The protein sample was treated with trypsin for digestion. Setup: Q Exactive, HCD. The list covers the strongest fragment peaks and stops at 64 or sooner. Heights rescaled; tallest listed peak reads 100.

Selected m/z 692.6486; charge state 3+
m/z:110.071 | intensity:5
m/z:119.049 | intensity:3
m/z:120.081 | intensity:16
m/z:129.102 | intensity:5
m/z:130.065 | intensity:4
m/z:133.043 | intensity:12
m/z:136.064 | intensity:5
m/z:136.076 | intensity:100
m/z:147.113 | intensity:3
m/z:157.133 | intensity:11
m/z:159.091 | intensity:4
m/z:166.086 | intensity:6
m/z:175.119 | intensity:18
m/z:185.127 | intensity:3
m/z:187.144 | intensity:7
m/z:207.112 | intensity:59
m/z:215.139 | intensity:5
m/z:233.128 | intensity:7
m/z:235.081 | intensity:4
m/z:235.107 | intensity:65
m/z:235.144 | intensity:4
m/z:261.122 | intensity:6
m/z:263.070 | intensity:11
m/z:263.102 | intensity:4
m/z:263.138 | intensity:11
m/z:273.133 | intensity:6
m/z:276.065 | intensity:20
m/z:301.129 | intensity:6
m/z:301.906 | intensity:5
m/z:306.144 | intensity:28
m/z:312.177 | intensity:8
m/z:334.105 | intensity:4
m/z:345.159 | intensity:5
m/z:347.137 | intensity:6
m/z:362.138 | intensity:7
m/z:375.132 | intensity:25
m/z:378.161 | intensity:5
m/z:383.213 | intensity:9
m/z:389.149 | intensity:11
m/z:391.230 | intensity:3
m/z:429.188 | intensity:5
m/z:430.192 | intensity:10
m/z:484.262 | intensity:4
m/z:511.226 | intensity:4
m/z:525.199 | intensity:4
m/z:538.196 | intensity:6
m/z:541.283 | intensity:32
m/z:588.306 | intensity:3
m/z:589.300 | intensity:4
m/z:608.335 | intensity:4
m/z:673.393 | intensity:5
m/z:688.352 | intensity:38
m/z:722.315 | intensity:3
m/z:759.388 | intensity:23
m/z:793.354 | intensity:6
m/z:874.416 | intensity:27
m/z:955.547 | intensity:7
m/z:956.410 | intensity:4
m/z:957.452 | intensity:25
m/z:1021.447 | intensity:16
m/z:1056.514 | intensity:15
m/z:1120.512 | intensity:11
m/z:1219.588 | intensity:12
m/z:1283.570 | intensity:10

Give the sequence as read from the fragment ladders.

The precursor appears at m/z 692.6486 with charge 3+; its neutral mass is 2074.924 Da.

y series, read from the C-terminus, beginning at water plus a proton (19.018):
y1 175.119: +156.101 = R
y2 312.177: +137.058 = H
y3 383.213: +71.036 = A
y4 484.262: +101.049 = T
y5 541.283: +57.021 = G
y6 688.352: +147.069 = F
y7 759.388: +71.036 = A
y8 874.416: +115.028 = D
y9 1021.447: +147.031 = M(+15.99)
y10 1120.512: +99.065 = V
y11 1283.570: +163.058 = Y
Between the last y ion and the whole peptide (MH+): 792.36 = a gap of unknown composition

b series, read from the N-terminus, beginning at a proton (1.007):
b2 235.107: +234.100 = a gap, perhaps A + Y, or F + S, or H + P
b3 306.144: +71.037 = A
b? 793.354: +487.210 = a gap of unknown composition
b? 956.410: +163.056 = Y

So far the sequence reads <gap 234.100>A<gap 487.210>YVM[Oxidation]DAFGTAHR, with masses in place of the unread parts.

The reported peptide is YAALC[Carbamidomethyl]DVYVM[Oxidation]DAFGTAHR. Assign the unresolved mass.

234.100: YA, 234.100 by calculation
487.210: LC[Carbamidomethyl]DV, 487.210 by calculation
Whole peptide: calculated 2074.924 Da, measured 2074.924.

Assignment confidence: 0.99
Fragment ions:
mz,ion
110.071,imm H
120.081,imm F
133.043,imm C(cam)
136.076,imm Y
157.133,internal-AL-CO
175.119,y1
185.127,internal-AL
207.112,a2
235.107,b2
235.144,internal-VY-CO
263.070,internal-M[Oxidation]D
263.138,internal-VY
276.065,internal-C[Carbamidomethyl]D
306.144,b3
312.177,y2
334.105,internal-M[Oxidation]DA
345.159,internal-ALC[Carbamidomethyl]
362.138,internal-VM[Oxidation]D
375.132,internal-C[Carbamidomethyl]DV
383.213,y3
389.149,internal-LC[Carbamidomethyl]D
484.262,y4
511.226,y9++
525.199,internal-YVM[Oxidation]D
538.196,internal-C[Carbamidomethyl]DVY
541.283,y5
688.352,y6
759.388,y7
793.354,b7
874.416,y8
956.410,b8
957.452,y9-CH4SO
1021.447,y9
1056.514,y10-CH4SO
1120.512,y10
1219.588,y11-CH4SO
1283.570,y11